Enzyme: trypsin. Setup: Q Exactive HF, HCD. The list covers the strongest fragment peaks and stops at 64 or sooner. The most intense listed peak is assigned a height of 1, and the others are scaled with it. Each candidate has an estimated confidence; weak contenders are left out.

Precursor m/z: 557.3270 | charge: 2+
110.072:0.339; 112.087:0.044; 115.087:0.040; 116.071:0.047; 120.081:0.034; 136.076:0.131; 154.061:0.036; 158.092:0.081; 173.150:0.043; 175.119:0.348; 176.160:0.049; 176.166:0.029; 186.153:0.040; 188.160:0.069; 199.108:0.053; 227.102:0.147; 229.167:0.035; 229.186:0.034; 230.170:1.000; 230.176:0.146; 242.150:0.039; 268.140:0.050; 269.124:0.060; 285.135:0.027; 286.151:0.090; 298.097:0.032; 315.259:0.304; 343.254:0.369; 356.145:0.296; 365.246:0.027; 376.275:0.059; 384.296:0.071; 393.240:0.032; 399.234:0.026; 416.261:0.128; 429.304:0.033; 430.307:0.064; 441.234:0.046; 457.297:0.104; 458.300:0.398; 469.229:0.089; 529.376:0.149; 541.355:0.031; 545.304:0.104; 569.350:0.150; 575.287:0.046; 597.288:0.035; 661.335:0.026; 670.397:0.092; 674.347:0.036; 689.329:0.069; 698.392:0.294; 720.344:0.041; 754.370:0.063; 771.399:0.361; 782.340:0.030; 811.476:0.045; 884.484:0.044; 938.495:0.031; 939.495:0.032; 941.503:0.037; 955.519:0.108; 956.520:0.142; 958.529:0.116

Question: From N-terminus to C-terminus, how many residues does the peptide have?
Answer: Length: 7 residues.

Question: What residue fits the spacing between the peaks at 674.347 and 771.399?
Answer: The spacing comes out at 97.052. That corresponds to proline (P), residue mass 97.053.

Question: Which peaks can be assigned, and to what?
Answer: immonium R-NH3 at 112.087, y1-NH3 at 158.092, y1 at 175.119, tag ion at 230.170, y2-NH3 at 286.151, a1 at 315.259, b1 at 343.254, internal PEE at 356.145, y3-NH3 at 399.234, y3 at 416.261, internal PEEI at 469.229, a3 at 541.355, y4 at 545.304, b3 at 569.350, internal PEEIQ at 597.288, a4 at 670.397, y5 at 674.347, b4 at 698.392, y6-NH3 at 754.370, y6 at 771.399, b5 at 811.476

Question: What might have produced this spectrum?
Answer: [TMT6plex]-LPEEIQR
Estimated confidence: very strong
Other contenders: none